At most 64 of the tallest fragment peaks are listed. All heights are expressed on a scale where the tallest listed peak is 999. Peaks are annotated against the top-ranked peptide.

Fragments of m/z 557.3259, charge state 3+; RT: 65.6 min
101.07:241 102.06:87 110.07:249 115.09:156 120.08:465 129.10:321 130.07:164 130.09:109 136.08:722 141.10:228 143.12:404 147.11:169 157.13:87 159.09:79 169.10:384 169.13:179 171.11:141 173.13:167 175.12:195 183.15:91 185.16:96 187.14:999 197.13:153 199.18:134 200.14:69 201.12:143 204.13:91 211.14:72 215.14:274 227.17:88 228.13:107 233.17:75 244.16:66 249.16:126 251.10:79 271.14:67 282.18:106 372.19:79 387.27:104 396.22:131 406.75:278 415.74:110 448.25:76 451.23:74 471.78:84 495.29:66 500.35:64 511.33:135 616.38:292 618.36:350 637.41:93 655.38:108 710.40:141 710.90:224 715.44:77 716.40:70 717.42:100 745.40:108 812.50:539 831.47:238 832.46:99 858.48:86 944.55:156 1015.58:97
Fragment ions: 175.12 y1 +R | 387.27 y3 +LV | 616.38 y5 +TQ | 715.44 y6 +V | 812.50 y7 +P | 406.75 y7^2+ | 745.40 b5 | 858.48 b6 +I | 249.16 a2 | 101.07 imm. Q | 102.06 imm. E | 136.08 imm. Y
What it could be:
- LYK(+114.04)EPIPVTQLVR (confidence 99%)
Modified residues: a diglycine remnant of ubiquitin on K3
Molecular formula: C77H128N20O21
Error: -0.3 ppm
Explained intensity: 25%
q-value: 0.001
Precursor neutral mass: 1668.956 Da

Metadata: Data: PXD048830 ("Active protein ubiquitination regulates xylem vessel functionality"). Taxon: Arabidopsis thaliana. Cleaved with trypsin. Mass spectrometer Q Exactive Plus, fragmentation HCD.